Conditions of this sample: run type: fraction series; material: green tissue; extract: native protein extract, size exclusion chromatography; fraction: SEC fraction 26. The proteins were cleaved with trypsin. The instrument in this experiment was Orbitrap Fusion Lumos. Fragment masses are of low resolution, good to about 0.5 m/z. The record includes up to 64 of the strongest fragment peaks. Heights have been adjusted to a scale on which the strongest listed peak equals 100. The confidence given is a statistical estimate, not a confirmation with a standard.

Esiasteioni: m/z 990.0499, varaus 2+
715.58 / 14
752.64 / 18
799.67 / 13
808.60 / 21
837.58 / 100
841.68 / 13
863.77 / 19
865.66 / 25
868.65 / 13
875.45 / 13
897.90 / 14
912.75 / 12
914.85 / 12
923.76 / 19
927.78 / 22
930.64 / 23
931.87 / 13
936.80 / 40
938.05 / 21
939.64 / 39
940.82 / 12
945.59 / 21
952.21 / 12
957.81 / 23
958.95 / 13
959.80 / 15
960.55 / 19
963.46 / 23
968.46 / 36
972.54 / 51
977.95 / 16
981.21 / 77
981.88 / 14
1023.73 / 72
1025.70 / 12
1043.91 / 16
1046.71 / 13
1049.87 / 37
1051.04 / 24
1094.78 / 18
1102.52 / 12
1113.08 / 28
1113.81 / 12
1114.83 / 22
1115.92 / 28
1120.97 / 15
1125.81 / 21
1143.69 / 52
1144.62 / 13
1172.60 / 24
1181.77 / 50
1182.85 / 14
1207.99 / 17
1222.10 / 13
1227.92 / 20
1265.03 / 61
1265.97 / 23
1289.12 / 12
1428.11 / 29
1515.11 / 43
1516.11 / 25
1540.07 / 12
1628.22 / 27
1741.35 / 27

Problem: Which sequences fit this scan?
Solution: HTLLSYGSALALYSTLLR
Estimated confidence: 0.99

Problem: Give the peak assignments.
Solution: 715.58 b6, 752.64 y6, 841.68 b8-H2O, 865.66 y7, 912.75 b9-H2O, 930.64 b9, 936.80 y8, 981.21 p-H2O++, 1025.70 b10-H2O, 1043.91 b10, 1049.87 y9, 1051.04 y9 iso1, 1114.83 b11, 1120.97 y10, 1207.99 y11, 1227.92 b12, 1265.03 y12, 1265.97 y12 iso1, 1428.11 y13, 1515.11 y14, 1516.11 y14 iso1, 1628.22 y15, 1741.35 y16

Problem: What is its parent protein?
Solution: Pesticidal crystal protein domain-containing protein (SELMODRAFT_442231, D8RRW2), residues 137 to 154 (other genes whose proteins hold it: 2).

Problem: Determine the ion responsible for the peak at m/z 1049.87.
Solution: m/z 1049.87: y9, the last 9 residues (LALYSTLLR), charge 1+.

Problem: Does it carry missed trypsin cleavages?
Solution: Missed sites: 0.